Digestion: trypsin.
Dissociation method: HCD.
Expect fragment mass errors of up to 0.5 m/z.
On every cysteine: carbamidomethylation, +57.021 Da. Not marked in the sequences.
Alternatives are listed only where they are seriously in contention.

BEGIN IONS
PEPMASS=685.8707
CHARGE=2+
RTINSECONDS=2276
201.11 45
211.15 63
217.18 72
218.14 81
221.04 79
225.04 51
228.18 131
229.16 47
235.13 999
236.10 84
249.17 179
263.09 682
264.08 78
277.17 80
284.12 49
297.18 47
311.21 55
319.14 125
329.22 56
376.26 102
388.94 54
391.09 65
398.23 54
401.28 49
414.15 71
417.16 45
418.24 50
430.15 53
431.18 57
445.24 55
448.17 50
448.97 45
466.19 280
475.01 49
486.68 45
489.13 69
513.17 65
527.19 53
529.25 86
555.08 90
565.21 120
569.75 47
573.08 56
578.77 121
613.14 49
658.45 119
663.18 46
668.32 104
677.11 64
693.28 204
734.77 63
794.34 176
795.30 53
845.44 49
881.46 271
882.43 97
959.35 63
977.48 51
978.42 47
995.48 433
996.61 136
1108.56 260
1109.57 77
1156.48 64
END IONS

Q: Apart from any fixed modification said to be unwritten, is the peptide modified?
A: No modifications to list.

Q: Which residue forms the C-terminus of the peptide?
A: Lysine, written K.

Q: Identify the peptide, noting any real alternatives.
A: VYLNSTGAVFTAK - very strong, 99%

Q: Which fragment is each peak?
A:
201.11,y2-NH3
218.14,y2
235.13,a2
263.09,b2
319.14,y3
376.26,b3
448.17,y4-H2O
466.19,y4
555.08,y11²⁺
565.21,y5
693.28,y7
794.34,y8
795.30,y8 iso1
881.46,y9
882.43,y9 iso1
977.48,y10-H2O
995.48,y10
996.61,y10 iso1
1108.56,y11
1109.57,y11 iso1